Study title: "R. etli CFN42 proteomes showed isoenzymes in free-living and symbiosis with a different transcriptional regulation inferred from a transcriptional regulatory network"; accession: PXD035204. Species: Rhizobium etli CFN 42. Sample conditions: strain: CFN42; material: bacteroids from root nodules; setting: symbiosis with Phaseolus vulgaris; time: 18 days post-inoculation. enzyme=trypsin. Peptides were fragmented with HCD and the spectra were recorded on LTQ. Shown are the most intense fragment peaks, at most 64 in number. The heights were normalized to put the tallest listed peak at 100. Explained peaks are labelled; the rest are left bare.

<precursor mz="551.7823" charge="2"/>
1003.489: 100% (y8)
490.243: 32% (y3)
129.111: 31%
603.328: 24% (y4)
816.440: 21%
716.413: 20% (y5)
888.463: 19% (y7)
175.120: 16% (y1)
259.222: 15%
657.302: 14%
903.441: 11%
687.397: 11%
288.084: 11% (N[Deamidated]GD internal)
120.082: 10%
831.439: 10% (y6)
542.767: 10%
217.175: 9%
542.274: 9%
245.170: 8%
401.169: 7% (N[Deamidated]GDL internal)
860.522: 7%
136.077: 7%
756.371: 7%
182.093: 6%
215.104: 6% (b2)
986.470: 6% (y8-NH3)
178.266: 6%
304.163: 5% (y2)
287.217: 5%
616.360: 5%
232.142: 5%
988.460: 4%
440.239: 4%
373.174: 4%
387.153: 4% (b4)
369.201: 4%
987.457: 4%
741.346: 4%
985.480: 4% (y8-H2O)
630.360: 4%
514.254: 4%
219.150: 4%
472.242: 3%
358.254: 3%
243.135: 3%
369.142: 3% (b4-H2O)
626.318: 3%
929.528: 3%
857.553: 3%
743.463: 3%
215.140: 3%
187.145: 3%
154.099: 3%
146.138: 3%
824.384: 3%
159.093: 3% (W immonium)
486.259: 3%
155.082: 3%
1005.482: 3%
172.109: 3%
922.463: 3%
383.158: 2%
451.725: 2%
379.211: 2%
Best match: VN[Deamidated]GDLIWER
Probability correct: 99%
Other possibilities: -
PTMs: deamidation on N2
Chemical formula: C49H75N13O16
Precursor mass error: +4.1 ppm
Matched intensity: 48%
Cleavages seen: 8 of 8
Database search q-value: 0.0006
Taxon: Rhizobium etli
Observed mass: 1101.550 Da
Residues whose order the peaks leave open: none